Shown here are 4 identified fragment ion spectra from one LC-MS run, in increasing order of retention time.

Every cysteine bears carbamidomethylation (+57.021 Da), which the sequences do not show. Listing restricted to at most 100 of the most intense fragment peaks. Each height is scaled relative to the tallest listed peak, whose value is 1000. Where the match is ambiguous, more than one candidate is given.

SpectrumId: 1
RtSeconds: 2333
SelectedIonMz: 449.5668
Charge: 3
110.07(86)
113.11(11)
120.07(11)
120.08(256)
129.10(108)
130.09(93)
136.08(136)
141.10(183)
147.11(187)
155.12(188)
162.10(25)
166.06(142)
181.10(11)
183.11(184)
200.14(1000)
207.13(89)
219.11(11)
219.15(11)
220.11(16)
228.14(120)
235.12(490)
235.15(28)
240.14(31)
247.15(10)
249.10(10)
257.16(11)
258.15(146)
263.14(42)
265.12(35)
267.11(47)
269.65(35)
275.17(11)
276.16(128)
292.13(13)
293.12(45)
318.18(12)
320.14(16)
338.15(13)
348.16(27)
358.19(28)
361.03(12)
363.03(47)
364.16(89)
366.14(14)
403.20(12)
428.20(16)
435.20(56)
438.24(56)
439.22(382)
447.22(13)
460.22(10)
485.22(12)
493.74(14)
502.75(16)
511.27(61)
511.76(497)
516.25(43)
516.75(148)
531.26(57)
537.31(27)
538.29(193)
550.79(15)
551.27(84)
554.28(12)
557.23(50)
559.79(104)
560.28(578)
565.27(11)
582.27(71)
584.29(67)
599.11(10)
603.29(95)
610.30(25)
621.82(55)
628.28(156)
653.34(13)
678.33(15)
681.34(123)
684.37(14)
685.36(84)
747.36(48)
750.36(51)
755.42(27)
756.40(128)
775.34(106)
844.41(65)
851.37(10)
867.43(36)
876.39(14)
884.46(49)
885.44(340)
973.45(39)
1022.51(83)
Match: NIPHEAFVYQ(deam)K 99%
Chemical formula: C63H91N15O18 | Bond coverage: 9 of 10 | From protein: 4'-phosphopantetheine phosphatase (PANK4, Q9NVE7) | Residues: 161-171 | Protein's organism: Homo sapiens | Neutral mass: 1345.679 Da | Residues the ladder does not order: N1-I2
Assignments: [(110.07, "immonium H"), (120.08, "immonium F"), (129.10, "y1-H2O"), (130.09, "y1-NH3"), (136.08, "immonium Y"), (147.11, "y1"), (200.14, "a2"), (207.13, "internal-PH-CO"), (219.11, "internal-AF"), (219.15, "internal-FV-CO"), (220.11, "y3^2+"), (228.14, "b2"), (235.12, "internal-PH"), (235.15, "internal-VY-CO"), (247.15, "internal-FV"), (249.10, "internal-HE-H2O"), (258.15, "y2-H2O"), (263.14, "internal-VY"), (265.12, "internal-YQ(deam)-CO"), (267.11, "internal-HE"), (269.65, "y4^2+"), (276.16, "y2"), (293.12, "internal-YQ(deam)"), (318.18, "internal-AFV"), (320.14, "internal-HEA-H2O"), (338.15, "internal-HEA"), (348.16, "internal-EAF"), (364.16, "internal-PHE"), (435.20, "internal-PHEA"), (439.22, "y3"), (447.22, "internal-EAFV"), (485.22, "internal-HEAF"), (502.75, "y8-H2O^2+"), (511.76, "y8^2+"), (538.29, "y4"), (551.27, "y9-H2O^2+"), (560.28, "y9^2+"), (582.27, "internal-PHEAF"), (681.34, "internal-PHEAFV"), (685.36, "y5"), (756.40, "y6"), (867.43, "y7-H2O"), (885.44, "y7"), (1022.51, "y8")]

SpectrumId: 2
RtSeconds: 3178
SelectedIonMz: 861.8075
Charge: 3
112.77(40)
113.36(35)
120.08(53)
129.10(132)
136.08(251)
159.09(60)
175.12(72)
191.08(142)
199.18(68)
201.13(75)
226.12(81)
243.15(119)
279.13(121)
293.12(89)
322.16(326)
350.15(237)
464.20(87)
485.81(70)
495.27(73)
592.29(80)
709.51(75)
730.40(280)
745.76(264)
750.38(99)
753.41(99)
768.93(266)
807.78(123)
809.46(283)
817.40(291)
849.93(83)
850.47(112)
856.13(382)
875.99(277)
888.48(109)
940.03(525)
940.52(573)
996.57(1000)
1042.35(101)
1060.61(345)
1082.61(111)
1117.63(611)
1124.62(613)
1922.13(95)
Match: YWNKLQTLRQQPFAYGTLTVR 90%
Chemical formula: C120H183N33O31 | Bond coverage: 9 of 20 | From protein: 4'-phosphopantetheine phosphatase (PANK4, Q9NVE7) | Residues: 484-504 | Protein's organism: Homo sapiens | Neutral mass: 2582.401 Da | Residues the ladder does not order: Y1-W2, T7-L8, R9-Q11, P12-A14, Y15-V20
Assignments: [(120.08, "immonium F"), (136.08, "immonium Y"), (159.09, "immonium W"), (175.12, "y1"), (201.13, "internal-TV"), (226.12, "internal-QP"), (243.15, "internal-NK"), (322.16, "a2"), (350.15, "b2"), (464.20, "b3"), (592.29, "b4"), (730.40, "b11^2+"), (768.93, "y13^2+"), (809.46, "y7"), (856.13, "parent-NH3^3+"), (875.99, "y15^2+"), (940.03, "y16^2+"), (996.57, "y17^2+"), (1060.61, "y18^2+"), (1117.63, "y19^2+"), (1124.62, "y10")]

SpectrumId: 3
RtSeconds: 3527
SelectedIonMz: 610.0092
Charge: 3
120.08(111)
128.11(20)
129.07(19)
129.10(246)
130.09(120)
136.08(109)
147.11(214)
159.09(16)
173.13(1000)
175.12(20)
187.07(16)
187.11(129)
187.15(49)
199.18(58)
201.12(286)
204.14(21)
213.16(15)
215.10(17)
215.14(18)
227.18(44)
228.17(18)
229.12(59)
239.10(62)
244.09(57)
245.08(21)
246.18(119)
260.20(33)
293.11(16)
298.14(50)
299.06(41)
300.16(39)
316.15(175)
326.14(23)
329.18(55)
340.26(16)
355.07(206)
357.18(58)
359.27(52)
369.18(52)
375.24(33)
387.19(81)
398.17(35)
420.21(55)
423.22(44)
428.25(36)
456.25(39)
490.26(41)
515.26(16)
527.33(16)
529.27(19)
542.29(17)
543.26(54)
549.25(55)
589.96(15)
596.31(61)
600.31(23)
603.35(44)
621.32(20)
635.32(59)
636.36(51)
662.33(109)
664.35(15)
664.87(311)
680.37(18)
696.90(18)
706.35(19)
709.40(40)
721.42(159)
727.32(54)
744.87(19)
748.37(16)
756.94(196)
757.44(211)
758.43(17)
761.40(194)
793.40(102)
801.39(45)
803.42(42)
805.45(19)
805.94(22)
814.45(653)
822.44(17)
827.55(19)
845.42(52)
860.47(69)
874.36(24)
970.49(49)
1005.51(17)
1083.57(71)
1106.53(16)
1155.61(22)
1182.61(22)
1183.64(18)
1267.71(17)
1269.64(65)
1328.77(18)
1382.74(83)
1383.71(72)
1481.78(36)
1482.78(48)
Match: SLDALGWEERQLALVK 99%
Chemical formula: C82H134N22O25 | Bond coverage: 9 of 15 | From protein: 4'-phosphopantetheine phosphatase (PANK4, Q9NVE7) | Residues: 544-559 | Protein's organism: Homo sapiens | Neutral mass: 1827.006 Da | Residues the ladder does not order: S1-L2, W7-E9, R10-A13
Assignments: [(129.10, "y1-H2O"), (130.09, "y1-NH3"), (147.11, "y1"), (159.09, "immonium W"), (173.13, "a2"), (187.07, "internal-DA"), (201.12, "b2"), (213.16, "internal-LV"), (228.17, "y2-H2O"), (229.12, "internal-LD"), (246.18, "y2"), (298.14, "b3-H2O"), (300.16, "internal-LDA"), (316.15, "b3"), (357.18, "internal-DALG"), (359.27, "y3"), (369.18, "b4-H2O"), (387.19, "b4"), (543.26, "internal-EERQ"), (636.36, "y10^2+"), (664.87, "y11^2+"), (721.42, "y12^2+"), (756.94, "y13^2+"), (757.44, "y13^2+ iso1"), (805.45, "y14-H2O^2+"), (805.94, "y14-NH3^2+"), (814.45, "y14^2+"), (827.55, "y7")]

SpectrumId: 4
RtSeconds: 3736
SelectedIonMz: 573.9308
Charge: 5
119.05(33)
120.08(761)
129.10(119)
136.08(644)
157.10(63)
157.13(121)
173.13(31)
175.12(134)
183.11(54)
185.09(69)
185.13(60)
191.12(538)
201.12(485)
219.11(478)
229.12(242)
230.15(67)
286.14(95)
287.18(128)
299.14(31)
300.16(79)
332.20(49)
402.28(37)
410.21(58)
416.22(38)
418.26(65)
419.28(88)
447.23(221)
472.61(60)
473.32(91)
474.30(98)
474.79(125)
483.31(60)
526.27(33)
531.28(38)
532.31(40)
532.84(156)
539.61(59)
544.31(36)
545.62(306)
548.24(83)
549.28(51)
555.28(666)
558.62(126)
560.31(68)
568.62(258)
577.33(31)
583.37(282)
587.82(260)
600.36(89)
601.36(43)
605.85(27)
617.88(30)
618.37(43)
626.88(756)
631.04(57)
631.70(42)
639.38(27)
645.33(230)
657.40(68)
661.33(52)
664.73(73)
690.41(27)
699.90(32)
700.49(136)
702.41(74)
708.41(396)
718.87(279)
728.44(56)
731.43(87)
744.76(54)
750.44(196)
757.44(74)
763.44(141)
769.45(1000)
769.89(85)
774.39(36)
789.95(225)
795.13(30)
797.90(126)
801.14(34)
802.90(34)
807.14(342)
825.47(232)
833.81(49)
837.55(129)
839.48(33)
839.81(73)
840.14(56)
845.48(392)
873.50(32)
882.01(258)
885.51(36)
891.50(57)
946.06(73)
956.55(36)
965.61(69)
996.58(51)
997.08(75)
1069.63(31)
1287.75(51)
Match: FAIDIGGSLTKLAYYSTVQHKVAKVR 99%
Chemical formula: C132H213N35O36 | Bond coverage: 22 of 25 | From protein: 4'-phosphopantetheine phosphatase (PANK4, Q9NVE7) | Residues: 37-62 | Protein's organism: Homo sapiens | Neutral mass: 2864.618 Da | Residues the ladder does not order: F1-A2, K21-V22, K24-V25
Assignments: [(120.08, "immonium F"), (136.08, "immonium Y"), (157.13, "internal-AI-CO"), (173.13, "internal-SL-CO"), (175.12, "y1"), (183.11, "internal-SL-H2O"), (185.13, "internal-AI"), (191.12, "a2"), (201.12, "internal-SL"), (219.11, "b2"), (229.12, "internal-ID"), (230.15, "internal-TK"), (286.14, "internal-DIG"), (300.16, "internal-AID"), (332.20, "b3"), (402.28, "y3"), (416.22, "internal-STVQ"), (418.26, "y11^3+"), (419.28, "y7^2+"), (447.23, "b4"), (472.61, "y12^3+"), (473.32, "y4"), (474.79, "y8-NH3^2+"), (483.31, "y8^2+"), (532.31, "a5"), (532.84, "y9^2+"), (560.31, "b5"), (583.37, "y10^2+"), (617.88, "y11-H2O^2+"), (618.37, "y11-NH3^2+"), (626.88, "y11^2+"), (631.04, "y16^3+"), (664.73, "y17^3+"), (699.90, "y12-NH3^2+"), (700.49, "y6"), (702.41, "y18^3+"), (708.41, "y12^2+"), (731.43, "y19^3+"), (750.44, "y20^3+"), (769.45, "y21^3+"), (789.95, "y13^2+"), (807.14, "y22^3+"), (825.47, "y14^2+"), (837.55, "y7"), (845.48, "y23^3+"), (873.50, "y15-NH3^2+"), (882.01, "y15^2+"), (946.06, "y16^2+"), (965.61, "y8"), (996.58, "y17^2+"), (997.08, "y17^2+ iso1"), (1287.75, "b13")]

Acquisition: Sample: Homo sapiens. Protein digestion was performed with trypsin. The spectra were recorded with HCD fragmentation.